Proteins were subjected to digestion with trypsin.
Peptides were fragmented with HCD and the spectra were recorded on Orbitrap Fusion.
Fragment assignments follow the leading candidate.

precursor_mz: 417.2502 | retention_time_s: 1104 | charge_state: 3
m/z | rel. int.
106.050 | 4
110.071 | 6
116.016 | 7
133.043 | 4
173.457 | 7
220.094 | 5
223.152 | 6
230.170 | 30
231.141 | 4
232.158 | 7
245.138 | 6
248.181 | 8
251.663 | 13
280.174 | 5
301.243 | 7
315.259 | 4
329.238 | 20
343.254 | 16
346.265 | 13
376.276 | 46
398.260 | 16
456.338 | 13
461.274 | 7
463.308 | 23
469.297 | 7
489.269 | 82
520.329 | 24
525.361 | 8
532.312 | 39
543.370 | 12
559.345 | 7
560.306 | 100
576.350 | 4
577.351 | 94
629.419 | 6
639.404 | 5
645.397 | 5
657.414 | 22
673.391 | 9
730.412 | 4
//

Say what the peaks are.
133.043 -> imm C(cam); 223.152 -> y2-H2O^2+; 230.170 -> whole tag; 232.158 -> y2^2+; 251.663 -> y3-H2O^2+; 280.174 -> y4-H2O^2+; 301.243 -> a1; 329.238 -> b1; 376.276 -> y1; 461.274 -> a2; 463.308 -> y2; 489.269 -> b2; 520.329 -> y3; 532.312 -> a3; 559.345 -> y4-H2O; 560.306 -> b3; 577.351 -> y4; 645.397 -> a4; 673.391 -> b4; 730.412 -> b5

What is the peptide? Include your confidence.
[+229.1629]-VC[+57.0215]ALGGSK[+229.1629] 99%

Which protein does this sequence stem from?
WD repeat-containing protein 1 (WDR1, O75083), residues 224 to 231.

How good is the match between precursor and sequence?
Theory gives m/z 417.2495; the error is then +1.7 ppm.

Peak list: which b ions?
b1, b2, b3, b4 and b5.